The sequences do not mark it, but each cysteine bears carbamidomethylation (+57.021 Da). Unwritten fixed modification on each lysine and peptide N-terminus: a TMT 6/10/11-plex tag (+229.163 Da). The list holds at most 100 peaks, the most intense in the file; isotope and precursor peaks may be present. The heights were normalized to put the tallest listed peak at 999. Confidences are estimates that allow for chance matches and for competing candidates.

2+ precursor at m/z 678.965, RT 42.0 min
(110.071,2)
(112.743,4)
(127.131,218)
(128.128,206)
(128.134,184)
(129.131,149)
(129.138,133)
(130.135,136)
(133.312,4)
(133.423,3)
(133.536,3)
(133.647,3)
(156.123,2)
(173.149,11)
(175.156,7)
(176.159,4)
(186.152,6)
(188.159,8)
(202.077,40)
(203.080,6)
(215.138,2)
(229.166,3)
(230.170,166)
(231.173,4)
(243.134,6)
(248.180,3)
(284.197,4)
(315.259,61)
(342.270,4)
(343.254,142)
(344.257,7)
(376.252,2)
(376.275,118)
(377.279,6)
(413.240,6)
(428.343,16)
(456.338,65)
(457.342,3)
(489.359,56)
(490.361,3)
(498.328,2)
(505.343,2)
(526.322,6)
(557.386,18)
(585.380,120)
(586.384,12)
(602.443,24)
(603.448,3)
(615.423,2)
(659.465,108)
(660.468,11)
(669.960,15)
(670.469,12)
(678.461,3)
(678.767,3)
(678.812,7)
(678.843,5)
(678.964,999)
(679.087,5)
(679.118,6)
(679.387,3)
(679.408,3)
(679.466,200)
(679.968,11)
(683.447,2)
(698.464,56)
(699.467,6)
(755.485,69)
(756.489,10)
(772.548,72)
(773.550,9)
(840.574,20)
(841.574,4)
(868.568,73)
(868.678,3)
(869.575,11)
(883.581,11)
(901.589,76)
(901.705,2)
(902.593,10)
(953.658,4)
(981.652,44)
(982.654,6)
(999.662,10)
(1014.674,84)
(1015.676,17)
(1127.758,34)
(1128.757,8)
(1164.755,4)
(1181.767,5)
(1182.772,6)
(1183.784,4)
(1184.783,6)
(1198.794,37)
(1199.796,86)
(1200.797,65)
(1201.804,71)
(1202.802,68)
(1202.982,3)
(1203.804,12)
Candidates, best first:
- LIELGLIK [99%]
PTMs: only the fixed ones
Formula: C59[13C]8H119N11[15N]2O15
Theoretical neutral mass: 1355.9158 Da
Matched intensity: 82%
Marked peaks:
  376.275 y1
  489.359 y2
  602.443 y3
  659.465 y4
  772.548 y5
  901.589 y6
  1014.674 y7
  343.254 b1
  456.338 b2
  585.380 b3
  698.464 b4
  755.485 b5
  868.568 b6
  981.652 b7
  883.581 y6-H2O
  315.259 a1
  428.343 a2
  557.386 a3
  670.469 a4
  840.574 a6
  953.658 a7
  669.960 precursor-H2O²⁺
  678.964 precursor²⁺
  215.138 int(IE-CO)
  243.134 int(IE)
  284.197 int(LGL)
  413.240 int(IELG)
  230.170 tag ion
  127.131 reporter ion
  128.128 reporter ion
  128.134 reporter ion
  129.131 reporter ion
  129.138 reporter ion
  130.135 reporter ion
  231.173 tag ion M+1
  344.257 b1 M+1
  377.279 y1 M+1
  457.342 b2 M+1
  490.361 y2 M+1
  586.384 b3 M+1
  603.448 y3 M+1
  660.468 y4 M+1
  699.467 b4 M+1
  756.489 b5 M+1
  773.550 y5 M+1
  841.574 a6 M+1
  869.575 b6 M+1
  902.593 y6 M+1
  982.654 b7 M+1
  1015.676 y7 M+1

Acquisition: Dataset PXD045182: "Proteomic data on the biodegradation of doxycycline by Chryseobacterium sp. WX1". The sample derives from Chryseobacterium sp. P567. Conditions of this sample: strain: WX1; material: cells; time: 24 h; medium: doxycycline degradation medium. Proteins were digested with trypsin. The mass spectrometer used was Orbitrap Exploris 480, with HCD as the fragmentation method.